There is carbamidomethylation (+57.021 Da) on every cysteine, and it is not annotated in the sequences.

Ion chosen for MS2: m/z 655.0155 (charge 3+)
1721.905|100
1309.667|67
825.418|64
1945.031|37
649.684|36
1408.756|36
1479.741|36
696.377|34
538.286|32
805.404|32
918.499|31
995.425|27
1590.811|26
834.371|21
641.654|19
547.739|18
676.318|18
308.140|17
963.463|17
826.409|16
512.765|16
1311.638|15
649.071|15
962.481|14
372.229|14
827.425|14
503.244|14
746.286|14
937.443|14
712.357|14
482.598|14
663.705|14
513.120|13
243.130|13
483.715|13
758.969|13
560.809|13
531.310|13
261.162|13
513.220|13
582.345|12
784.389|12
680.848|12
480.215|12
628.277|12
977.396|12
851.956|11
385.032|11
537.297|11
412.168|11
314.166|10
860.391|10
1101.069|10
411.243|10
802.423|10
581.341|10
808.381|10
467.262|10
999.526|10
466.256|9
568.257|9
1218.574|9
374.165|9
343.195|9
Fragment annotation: y(3) at 411.243, y(5) at 581.341, y(6) at 696.377, y(7) at 825.418, y(8) at 962.481, y(9)++ at 538.286, y(11) at 1309.667, y(12) at 1408.756, y(13) at 1479.741, y(15) at 1721.905, y(7)-NH3 at 808.381, y(14)-H2O at 1590.811, b(5)-H2O at 537.297, b(10)-H2O++ at 560.809
Call: QILEAVAYLHEN[Deamidated]GIVHR (very likely)
Modifications: deamidation on N12
Calculated monoisotopic mass: 1962.0323 Da
Explained intensity: 38%
Bond coverage: 10 of 16
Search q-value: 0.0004
Protein: Calcium/calmodulin-dependent protein kinase type IV (Camk4, P08414)
Position in protein: 143-159
Observed mass: 1962.025 Da

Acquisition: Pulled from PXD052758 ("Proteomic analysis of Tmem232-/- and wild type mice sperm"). Taxon: Mus musculus. Sample details: material: sperm from caudal epididymis; time: 8 weeks old; multiplexed genotypes: Tmem232 knockout and wild type. The proteins were cleaved with trypsin. The spectra were recorded on timsTOF Pro. Charge deconvolution was applied to those fragments whose charge was readable.